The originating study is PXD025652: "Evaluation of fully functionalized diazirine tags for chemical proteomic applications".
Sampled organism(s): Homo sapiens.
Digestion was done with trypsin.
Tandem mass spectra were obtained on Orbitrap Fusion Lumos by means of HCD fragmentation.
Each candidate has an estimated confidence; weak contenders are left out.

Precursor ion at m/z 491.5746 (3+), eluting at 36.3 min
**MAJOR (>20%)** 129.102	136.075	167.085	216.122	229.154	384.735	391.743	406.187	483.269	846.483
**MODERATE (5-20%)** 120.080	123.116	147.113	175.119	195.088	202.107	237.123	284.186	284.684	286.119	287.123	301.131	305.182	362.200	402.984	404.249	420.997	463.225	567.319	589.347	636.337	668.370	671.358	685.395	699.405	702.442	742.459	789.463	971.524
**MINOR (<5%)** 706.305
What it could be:
- SNYHFGVTYVGTK (confidence 90%)
Formula: C68H97N17O20
Bond coverage: 8 of 12
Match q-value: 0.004
Protein: Mitochondrial import receptor subunit TOM40 homolog (TOMM40, O96008)
Location: 127-139
Organism: Homo sapiens
Neutral mass: 1471.702 Da
Residues whose order the peaks leave open: S1-N2, Y3-H4, F5-G6, G11-T12
Fragment matches:
120.080 → F immonium
129.102 → y1-H2O
136.075 → Y immonium
147.113 → y1
305.182 → y3
404.249 → y4
567.319 → y5
636.337 → y11++
668.370 → y6
706.305 → b6
971.524 → y9